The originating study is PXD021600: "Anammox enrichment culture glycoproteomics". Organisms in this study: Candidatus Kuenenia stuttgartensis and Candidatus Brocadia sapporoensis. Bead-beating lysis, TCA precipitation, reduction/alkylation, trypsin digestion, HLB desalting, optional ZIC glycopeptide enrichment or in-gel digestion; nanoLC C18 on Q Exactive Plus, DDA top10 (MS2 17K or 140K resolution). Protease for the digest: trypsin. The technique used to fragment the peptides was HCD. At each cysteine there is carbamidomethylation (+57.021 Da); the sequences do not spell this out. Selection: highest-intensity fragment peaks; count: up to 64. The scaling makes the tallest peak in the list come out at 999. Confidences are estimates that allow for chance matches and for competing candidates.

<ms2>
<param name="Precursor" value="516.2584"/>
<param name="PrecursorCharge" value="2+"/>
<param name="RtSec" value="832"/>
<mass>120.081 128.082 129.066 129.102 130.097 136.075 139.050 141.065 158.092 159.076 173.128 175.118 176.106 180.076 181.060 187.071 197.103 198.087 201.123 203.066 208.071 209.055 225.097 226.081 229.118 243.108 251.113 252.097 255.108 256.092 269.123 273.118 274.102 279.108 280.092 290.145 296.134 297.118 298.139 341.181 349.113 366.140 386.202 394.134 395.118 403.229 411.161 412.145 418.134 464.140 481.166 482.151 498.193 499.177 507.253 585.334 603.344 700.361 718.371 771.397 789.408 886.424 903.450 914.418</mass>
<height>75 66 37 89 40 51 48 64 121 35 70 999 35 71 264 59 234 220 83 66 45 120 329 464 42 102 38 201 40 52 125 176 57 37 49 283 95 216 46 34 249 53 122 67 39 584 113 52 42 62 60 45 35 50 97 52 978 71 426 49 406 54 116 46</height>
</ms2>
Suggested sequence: QNADSLLDR (0.99)
Molecular formula: C41H70N14O17
Theoretical neutral mass: 1030.5043 Da
Taxon: Kuenenia stuttgartiensis
Neutral mass: 1030.502 Da
Residues whose order the peaks leave open: S5-L6
Annotated peaks: 158.09 y1-NH3, 159.08 internal AD-CO, 173.13 internal SL-CO, 175.12 y1, 187.07 internal AD, 201.12 internal SL, 203.07 internal DS, 225.10 b2-H2O, 226.08 b2-NH3, 229.12 internal LD, 243.11 b2, 256.09 internal ADS-H2O, 273.12 y2-NH3, 274.10 internal ADS, 290.15 y2, 296.13 b3-H2O, 297.12 b3-NH3, 386.20 y3-NH3, 403.23 y3, 411.16 b4-H2O, 412.15 b4-NH3, 498.19 b5-H2O, 499.18 b5-NH3, 507.25 precursor-H2O^2, 585.33 y5-H2O, 603.34 y5, 700.36 y6-H2O, 718.37 y6, 771.40 y7-H2O, 789.41 y7, 886.42 y8-NH3, 903.45 y8